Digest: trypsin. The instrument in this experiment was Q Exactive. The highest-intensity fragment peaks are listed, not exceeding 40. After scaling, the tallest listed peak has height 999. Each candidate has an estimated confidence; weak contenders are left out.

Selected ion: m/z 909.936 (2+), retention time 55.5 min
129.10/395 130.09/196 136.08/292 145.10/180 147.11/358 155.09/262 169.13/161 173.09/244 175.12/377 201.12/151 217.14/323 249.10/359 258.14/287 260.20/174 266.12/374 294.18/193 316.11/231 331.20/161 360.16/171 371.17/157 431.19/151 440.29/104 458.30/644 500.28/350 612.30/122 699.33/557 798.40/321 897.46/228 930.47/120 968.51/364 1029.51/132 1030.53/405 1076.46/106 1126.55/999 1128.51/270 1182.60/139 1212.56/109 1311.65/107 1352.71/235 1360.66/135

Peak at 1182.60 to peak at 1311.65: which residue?
Measured gap 129.05 versus residue mass 129.04: a match to glutamate (E).

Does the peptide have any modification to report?
No reportable modification.

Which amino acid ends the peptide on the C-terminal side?
Lysine (K).

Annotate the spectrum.
129.10 = y1-H2O; 130.09 = y1-NH3; 136.08 = immonium Y; 145.10 = a2; 147.11 = y1; 173.09 = b2; 258.14 = y2-NH3; 612.30 = y5; 699.33 = y6; 798.40 = y7; 968.51 = y9; 1182.60 = y11; 1311.65 = y12

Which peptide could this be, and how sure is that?
TASTFEDVAVVSSSYQK (fairly confident, 90%)

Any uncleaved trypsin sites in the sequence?
No missed sites.

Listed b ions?
b2.

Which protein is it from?
Cortactin (CTTN, A0AC11C727), residues 320 to 336.